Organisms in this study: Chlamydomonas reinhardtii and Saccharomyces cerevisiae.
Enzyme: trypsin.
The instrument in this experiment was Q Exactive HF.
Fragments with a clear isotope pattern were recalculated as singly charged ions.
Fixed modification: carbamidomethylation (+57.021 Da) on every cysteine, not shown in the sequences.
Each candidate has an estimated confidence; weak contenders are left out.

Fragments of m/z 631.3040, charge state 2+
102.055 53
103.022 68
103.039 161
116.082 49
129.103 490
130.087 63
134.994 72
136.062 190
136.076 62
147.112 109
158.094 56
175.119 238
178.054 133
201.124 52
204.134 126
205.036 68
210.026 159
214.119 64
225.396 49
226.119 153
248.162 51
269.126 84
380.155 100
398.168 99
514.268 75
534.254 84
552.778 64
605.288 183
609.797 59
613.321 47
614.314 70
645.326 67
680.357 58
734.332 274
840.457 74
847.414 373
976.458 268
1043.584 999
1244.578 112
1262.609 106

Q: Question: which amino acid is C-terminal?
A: That is arginine (R).

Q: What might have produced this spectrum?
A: EREELATEER, probability 95%

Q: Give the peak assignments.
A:
ion	m/z
y1	175.119
y4	534.254
y5	605.288
y7	847.414
y8	976.458
y1-NH3	158.094
b2-NH3	269.126
b3-NH3	398.168
a1	102.055